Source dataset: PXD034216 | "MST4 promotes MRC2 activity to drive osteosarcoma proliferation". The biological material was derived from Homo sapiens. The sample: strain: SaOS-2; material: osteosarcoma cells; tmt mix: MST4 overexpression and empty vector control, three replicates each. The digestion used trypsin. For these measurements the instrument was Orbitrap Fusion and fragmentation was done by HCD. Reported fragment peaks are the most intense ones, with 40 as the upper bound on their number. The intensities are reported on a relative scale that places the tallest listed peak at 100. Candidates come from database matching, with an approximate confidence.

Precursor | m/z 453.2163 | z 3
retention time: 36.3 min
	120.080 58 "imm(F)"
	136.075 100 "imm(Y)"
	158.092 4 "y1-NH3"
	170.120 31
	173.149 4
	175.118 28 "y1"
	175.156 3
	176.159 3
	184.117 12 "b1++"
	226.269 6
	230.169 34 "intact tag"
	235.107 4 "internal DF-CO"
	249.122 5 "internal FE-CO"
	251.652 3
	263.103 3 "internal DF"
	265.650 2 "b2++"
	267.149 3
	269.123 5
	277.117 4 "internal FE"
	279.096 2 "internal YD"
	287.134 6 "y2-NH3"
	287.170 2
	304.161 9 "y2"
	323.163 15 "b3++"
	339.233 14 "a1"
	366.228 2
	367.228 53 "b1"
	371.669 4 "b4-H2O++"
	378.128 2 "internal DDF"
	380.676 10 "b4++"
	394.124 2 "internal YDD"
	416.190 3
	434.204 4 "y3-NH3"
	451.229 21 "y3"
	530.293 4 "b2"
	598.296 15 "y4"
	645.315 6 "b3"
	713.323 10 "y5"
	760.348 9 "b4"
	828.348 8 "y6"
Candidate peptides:
#1 (+229.16)-HYDDFFER, 99%
Modifications: a TMT 6/10/11-plex tag on the N-terminus; Formula: C60[13C]4H85N14[15N]O18; Mass error: -2.3 ppm; Share of listed intensity explained: 87%; Bonds covered: 7 of 7; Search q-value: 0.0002; From protein: Bromodomain adjacent to zinc finger domain protein 1A (BAZ1A, Q9NRL2); Protein positions: 36-43; Protein's organism: Homo sapiens; Precursor neutral mass: 1356.627 Da; Residues the ladder does not order: none